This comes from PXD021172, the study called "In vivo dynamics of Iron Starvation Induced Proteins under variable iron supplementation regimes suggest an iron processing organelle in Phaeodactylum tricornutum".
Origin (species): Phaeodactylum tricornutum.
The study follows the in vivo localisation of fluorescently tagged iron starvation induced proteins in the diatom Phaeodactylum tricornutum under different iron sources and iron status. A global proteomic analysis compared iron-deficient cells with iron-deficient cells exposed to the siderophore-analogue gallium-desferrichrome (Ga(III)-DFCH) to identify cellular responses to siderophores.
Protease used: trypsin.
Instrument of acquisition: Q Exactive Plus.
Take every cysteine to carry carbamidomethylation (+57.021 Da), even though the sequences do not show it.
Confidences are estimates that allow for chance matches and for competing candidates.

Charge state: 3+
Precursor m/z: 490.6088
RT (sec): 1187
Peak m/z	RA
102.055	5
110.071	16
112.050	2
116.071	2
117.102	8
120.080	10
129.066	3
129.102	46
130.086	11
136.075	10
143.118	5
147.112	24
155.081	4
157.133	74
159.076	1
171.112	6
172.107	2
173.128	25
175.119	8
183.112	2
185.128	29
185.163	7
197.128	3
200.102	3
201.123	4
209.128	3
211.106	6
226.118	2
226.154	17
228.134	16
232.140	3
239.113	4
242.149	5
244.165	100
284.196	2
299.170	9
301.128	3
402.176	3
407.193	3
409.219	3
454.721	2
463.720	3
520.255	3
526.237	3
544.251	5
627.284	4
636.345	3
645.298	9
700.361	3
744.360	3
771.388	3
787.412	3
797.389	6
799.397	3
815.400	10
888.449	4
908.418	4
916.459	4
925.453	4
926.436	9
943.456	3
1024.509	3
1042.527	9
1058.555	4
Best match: AIVQAVTHYKDPK [secure, 99%]
PTMs: none; Share of listed intensity explained: 73%; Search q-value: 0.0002; Protein's organism: Phaeodactylum tricornutum; Stretches of unproven order: A1-I2, A5-V6, H8-D11
Fragment assignments: 110.071 = Imm-H; 129.102 = y1-H2O+; 130.086 = y1-NH3+; 136.075 = Imm-Y; 143.118 = int(AV-CO); 147.112 = y1+; 157.133 = a2+; 171.112 = int(AV); 172.107 = int(QA-CO); 173.128 = int(VT-CO); 183.112 = int(VT-H2O); 185.128 = b2+; 200.102 = int(QA); 201.123 = int(VT); 226.154 = y2-H2O+; 228.134 = int(VQ); 239.113 = int(TH); 244.165 = y2+; 284.196 = b3+; 299.170 = int(VQA); 301.128 = int(HY); 402.176 = int(THY); 407.193 = int(YKD); 409.219 = int(AVTH); 544.251 = int(HYKD); 787.412 = y6+; 888.449 = y7+; 1058.555 = y9+